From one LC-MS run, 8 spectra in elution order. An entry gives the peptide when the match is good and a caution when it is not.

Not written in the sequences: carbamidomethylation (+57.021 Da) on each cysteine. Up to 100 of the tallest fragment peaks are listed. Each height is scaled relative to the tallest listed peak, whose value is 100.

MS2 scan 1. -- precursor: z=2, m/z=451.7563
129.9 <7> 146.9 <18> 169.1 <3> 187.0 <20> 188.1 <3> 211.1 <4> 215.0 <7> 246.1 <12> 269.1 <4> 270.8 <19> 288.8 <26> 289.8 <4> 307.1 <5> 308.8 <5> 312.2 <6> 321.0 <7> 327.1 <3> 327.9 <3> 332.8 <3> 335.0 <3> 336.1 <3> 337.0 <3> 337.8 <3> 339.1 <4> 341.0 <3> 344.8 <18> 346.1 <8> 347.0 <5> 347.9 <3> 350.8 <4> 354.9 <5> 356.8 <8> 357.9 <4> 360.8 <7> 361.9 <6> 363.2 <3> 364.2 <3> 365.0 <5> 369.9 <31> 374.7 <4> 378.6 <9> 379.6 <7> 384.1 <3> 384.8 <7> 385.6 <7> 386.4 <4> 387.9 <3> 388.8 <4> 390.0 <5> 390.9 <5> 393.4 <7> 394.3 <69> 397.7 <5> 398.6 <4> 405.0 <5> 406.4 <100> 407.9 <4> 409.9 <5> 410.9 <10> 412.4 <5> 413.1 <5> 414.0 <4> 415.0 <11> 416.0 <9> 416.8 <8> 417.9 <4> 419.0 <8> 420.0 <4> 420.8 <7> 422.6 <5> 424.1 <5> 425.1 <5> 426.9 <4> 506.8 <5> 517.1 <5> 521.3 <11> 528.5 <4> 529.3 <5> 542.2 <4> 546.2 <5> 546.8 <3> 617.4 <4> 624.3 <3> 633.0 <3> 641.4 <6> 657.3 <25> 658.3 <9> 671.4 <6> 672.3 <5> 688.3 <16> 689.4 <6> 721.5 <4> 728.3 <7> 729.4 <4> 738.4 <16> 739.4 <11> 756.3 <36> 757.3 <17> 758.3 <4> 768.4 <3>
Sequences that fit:
1. DVARSKVQ (95%)
Formula: C37H67N13O13 | Intensity explained: 34% | From protein: Vesicle-associated membrane protein-associated protein scs2 (scs2, O60119)
Fragment annotation:
y1 146.9
a2 187.0
b2 215.0
y2 246.1
y6²⁺ 344.8
b7²⁺ 378.6
y7²⁺ 394.3
b4-H2O 424.1
b5 529.3
y5 617.4
b6 657.3
b6 M+1 658.3
y6 688.3
y6 M+1 689.4
b7-H2O 738.4
b7 756.3
b7 M+1 757.3

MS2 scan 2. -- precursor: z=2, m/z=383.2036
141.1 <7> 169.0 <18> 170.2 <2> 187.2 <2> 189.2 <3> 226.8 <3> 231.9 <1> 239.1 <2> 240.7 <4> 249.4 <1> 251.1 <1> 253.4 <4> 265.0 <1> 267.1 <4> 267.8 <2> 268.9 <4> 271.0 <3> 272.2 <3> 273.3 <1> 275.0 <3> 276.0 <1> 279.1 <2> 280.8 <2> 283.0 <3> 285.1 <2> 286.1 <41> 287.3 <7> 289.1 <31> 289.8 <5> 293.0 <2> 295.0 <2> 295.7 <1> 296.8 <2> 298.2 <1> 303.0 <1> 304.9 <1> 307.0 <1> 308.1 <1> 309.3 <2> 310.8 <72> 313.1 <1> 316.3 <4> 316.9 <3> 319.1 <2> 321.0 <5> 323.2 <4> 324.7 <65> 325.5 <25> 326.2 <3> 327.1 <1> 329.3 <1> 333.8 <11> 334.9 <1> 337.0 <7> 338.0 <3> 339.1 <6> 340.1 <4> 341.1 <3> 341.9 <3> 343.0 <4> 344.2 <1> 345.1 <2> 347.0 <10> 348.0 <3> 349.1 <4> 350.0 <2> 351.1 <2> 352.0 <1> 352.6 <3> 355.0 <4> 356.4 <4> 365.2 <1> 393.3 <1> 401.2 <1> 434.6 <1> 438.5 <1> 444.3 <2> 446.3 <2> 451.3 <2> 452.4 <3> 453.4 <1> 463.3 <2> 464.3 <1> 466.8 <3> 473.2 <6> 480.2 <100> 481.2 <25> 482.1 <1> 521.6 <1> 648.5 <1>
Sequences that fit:
1. DRAHPAV (90%)
Formula: C32H52N12O10 | Intensity explained: 45% | From protein: Sulfate adenylyltransferase (sua1, P78937)
Fragment annotation:
y2 189.2
y3 286.1
b5²⁺ 289.1
b6²⁺ 324.7
b4-NH3 463.3
b4-NH3 M+1 464.3
b4 480.2
b4 M+1 481.2

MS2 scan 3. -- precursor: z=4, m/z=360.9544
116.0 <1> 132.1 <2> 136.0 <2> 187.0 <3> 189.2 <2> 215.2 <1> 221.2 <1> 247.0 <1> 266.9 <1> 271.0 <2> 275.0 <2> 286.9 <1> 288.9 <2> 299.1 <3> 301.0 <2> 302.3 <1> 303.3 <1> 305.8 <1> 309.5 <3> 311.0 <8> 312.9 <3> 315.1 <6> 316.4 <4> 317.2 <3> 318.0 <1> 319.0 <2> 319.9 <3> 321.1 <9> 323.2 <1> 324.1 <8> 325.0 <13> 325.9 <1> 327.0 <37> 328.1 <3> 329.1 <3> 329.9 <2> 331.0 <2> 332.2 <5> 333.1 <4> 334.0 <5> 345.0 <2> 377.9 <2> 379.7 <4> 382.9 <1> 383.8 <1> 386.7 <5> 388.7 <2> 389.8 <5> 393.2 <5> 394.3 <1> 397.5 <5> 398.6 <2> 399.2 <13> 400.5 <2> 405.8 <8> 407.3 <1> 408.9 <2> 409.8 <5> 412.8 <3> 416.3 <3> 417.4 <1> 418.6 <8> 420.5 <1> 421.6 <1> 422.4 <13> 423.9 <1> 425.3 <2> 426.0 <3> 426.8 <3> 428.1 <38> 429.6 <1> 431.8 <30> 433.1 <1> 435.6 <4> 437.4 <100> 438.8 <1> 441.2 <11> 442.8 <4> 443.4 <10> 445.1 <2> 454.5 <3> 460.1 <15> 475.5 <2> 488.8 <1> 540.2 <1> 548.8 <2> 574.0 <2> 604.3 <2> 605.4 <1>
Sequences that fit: unidentified

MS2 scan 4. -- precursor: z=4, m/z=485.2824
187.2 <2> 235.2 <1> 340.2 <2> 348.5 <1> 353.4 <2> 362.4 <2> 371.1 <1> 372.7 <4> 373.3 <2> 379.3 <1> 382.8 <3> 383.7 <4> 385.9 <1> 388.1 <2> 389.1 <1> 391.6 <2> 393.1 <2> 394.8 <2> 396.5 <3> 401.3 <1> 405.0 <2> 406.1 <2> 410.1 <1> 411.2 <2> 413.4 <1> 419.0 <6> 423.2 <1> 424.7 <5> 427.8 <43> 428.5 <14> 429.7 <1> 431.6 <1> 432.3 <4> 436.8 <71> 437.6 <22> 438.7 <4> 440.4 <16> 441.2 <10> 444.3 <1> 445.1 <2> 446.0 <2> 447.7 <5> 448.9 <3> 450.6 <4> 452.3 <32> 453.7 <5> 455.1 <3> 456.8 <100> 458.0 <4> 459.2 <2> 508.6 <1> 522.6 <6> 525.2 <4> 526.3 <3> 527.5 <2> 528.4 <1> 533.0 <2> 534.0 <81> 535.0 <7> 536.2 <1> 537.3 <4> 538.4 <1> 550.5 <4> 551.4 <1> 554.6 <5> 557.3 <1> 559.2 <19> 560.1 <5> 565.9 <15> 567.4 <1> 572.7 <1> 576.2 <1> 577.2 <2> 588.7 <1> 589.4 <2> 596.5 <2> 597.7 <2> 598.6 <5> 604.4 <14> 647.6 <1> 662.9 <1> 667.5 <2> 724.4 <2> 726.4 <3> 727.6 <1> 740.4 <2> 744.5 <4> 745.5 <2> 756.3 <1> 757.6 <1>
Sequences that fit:
1. DPLVRRTIDPCKRALK (95%)
Formula: C83H148N28O23S | Intensity explained: 25% | From protein: Iron-sulfur cluster biogenesis chaperone, mitochondrial (ssc1, P22774)
Fragment annotation:
y7²⁺ 436.8
b9²⁺ 534.0
b12²⁺ 726.4

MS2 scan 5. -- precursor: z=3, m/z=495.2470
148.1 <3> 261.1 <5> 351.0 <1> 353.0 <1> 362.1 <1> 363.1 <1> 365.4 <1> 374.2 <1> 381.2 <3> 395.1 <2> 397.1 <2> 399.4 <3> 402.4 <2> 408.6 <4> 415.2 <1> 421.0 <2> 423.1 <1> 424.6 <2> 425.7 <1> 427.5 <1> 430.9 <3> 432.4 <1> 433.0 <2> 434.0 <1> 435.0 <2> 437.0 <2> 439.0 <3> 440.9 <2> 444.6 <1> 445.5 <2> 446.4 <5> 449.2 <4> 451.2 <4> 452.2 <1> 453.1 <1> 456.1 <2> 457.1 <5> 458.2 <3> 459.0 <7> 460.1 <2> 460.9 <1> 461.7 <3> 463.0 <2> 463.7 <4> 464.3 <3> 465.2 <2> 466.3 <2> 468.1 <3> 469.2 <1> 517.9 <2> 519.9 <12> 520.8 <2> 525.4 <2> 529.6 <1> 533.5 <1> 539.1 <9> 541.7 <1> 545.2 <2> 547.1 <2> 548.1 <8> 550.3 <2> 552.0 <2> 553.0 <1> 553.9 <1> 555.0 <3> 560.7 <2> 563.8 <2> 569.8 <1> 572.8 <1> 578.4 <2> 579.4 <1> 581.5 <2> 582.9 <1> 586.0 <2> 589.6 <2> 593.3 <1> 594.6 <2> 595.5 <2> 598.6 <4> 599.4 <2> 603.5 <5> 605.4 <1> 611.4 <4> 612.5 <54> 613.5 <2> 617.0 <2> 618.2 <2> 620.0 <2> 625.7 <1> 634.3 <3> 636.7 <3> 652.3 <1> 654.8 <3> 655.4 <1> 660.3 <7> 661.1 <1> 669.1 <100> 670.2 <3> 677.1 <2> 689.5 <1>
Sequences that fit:
1. DPNHQSQRLFLE (80%)
2. ATIM[+15.9949]RMADGLFLE (10%)
Fragment annotation under the best match:
y1 148.1
y2 261.1
b9²⁺ 539.1
b10²⁺ 612.5
b11²⁺ 669.1

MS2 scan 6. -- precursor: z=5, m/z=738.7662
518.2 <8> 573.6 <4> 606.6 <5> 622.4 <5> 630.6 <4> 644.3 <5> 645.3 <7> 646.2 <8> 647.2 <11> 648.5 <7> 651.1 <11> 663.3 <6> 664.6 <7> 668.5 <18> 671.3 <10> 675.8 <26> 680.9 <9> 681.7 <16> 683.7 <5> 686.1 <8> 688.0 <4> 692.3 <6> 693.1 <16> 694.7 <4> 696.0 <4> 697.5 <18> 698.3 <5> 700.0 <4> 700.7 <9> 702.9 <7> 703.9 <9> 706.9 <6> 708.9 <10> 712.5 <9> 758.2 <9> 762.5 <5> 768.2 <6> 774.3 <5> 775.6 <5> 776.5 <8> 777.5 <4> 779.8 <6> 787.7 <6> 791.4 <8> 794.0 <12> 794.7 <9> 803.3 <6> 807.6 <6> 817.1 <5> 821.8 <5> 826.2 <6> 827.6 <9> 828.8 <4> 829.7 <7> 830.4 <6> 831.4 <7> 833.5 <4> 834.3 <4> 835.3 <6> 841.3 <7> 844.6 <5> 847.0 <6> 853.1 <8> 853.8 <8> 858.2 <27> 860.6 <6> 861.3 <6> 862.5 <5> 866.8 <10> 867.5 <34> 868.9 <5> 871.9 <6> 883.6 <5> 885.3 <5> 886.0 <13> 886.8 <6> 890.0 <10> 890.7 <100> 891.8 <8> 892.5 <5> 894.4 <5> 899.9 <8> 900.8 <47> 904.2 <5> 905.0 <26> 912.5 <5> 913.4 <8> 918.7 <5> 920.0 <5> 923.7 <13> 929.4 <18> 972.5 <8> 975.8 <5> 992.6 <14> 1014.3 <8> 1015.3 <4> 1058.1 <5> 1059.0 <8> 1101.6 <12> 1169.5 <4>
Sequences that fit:
1. DSEQGVRKIYVKSIKETFNFDNVSEEEKQEGG (80%)
Fragment annotation:
y5 518.2
y6 647.2
b18³⁺ 703.9
b15²⁺ 866.8
b22³⁺ 867.5
b24³⁺ 929.4
b25³⁺ or b17-H2O²⁺ 972.5
y9 992.6

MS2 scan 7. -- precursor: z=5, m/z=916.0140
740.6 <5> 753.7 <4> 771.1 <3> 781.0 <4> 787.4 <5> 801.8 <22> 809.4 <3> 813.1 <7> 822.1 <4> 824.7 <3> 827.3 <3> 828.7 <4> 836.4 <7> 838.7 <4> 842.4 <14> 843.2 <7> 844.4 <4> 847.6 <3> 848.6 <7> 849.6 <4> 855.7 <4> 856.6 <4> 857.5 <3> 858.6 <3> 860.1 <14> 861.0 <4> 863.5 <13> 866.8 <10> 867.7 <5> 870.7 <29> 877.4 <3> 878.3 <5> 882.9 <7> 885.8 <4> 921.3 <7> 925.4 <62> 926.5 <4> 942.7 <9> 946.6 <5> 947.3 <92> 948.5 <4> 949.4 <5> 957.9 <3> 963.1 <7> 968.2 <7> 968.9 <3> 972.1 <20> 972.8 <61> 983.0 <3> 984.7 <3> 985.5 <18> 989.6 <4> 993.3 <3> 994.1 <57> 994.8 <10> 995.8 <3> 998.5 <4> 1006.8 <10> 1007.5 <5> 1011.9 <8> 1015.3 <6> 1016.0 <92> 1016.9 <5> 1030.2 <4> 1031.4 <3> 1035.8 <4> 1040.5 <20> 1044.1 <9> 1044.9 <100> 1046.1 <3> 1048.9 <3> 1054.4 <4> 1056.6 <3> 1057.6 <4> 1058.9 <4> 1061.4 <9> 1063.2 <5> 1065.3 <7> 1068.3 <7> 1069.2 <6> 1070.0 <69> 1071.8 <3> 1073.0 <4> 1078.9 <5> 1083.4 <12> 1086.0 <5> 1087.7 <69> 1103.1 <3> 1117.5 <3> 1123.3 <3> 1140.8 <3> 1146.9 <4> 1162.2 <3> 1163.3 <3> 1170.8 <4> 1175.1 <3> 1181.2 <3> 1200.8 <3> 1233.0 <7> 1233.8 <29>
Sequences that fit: no reliable match

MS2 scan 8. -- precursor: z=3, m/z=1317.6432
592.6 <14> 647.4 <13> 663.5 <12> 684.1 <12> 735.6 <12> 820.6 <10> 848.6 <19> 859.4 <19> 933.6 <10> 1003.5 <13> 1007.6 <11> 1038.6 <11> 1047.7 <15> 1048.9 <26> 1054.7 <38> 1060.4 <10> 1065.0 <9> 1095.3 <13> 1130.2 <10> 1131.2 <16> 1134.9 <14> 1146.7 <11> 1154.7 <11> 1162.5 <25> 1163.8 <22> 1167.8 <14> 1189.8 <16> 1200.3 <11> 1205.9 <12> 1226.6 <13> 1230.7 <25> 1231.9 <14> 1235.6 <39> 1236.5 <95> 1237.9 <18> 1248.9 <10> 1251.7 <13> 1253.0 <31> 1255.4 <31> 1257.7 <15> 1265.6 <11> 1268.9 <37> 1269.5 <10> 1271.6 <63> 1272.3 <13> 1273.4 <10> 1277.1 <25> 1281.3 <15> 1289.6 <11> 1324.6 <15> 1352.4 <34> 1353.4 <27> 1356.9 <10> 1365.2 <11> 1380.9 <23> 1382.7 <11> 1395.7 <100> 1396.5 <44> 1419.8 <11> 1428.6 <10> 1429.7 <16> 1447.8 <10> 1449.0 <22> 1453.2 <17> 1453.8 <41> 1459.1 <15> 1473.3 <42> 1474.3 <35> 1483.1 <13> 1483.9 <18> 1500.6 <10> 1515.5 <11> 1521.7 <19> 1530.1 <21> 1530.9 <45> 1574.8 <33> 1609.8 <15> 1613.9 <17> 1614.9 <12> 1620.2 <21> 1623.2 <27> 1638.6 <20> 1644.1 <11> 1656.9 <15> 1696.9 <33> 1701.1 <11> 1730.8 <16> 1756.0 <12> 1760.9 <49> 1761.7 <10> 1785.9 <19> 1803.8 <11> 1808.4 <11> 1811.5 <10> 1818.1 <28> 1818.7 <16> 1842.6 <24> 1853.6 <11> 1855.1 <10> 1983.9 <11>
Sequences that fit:
1. DLYTKAIEIDPTSPVYYSNRAAAYNQLGQFENAVE (60%)
Fragment annotation:
b9 1047.7
y20²⁺ 1154.7
b10 1162.5
b22²⁺ or b33³⁺ 1235.6
y22²⁺ 1253.0
b34³⁺ 1268.9
b24²⁺ 1352.4
y25²⁺ 1395.7
b13-H2O 1429.7
b13 1447.8
y26²⁺ 1453.2
b26²⁺ 1473.3
b27²⁺ 1530.1

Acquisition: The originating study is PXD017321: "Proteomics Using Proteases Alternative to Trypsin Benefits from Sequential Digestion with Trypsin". The sample is from Schizosaccharomyces pombe OY26. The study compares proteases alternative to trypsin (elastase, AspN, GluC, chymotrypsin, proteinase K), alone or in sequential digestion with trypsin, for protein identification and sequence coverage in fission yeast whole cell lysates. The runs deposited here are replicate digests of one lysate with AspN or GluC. Sample conditions: strain: oy26; material: whole cell lysate; extract: in-gel digest with AspN. Protein digestion was performed with Asp-N. The peptide ions were fragmented by CID; the mass spectrometer was LTQ Orbitrap Elite. Low-resolution MS/MS; allow 0.5 m/z on fragment masses.